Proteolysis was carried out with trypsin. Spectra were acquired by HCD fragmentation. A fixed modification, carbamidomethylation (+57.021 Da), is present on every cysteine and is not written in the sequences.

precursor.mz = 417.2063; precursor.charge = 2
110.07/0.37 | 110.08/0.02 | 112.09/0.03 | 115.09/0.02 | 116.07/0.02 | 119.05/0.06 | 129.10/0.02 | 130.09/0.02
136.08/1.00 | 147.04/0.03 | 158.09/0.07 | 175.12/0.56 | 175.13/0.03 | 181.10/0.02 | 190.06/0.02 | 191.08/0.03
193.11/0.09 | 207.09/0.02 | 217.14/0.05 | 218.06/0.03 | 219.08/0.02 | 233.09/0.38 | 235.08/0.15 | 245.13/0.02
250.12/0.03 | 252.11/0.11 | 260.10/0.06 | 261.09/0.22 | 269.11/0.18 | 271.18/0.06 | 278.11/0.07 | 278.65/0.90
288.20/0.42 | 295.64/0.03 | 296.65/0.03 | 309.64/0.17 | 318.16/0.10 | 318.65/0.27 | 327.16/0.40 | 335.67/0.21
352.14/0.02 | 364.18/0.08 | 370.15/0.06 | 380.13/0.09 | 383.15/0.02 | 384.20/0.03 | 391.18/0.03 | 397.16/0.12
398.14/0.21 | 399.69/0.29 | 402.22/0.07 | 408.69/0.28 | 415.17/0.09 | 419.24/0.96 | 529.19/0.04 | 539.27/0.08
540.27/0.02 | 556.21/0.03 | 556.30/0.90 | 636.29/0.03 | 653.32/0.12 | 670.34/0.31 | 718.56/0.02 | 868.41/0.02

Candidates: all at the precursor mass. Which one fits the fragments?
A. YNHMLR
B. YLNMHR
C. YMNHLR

Result: A, YNHMLR. Ion types: b and y; matched: 9 for A, 3 for B and 4 for C.

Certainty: confident, 99%
Matched peaks:
ion	m/z
imm. H	110.07
imm. R-NH3	112.09
imm. Y	136.08
y1-NH3	158.09
y1	175.12
internal-ML-CO	217.14
internal-ML	245.13
a2	250.12
internal-NH	252.11
b2-H2O	260.10
b2-NH3	261.09
internal-HM	269.11
y2-NH3	271.18
b2	278.11
y4++	278.65
y2	288.20
y5-NH3++	327.16
y5++	335.67
internal-NHM	383.15
b3-H2O	397.16
b3-NH3	398.14
y3-NH3	402.22
p-NH3++	408.69
b3	415.17
y3	419.24
b4-NH3	529.19
y4-NH3	539.27
y4	556.30
y5-NH3	653.32
y5	670.34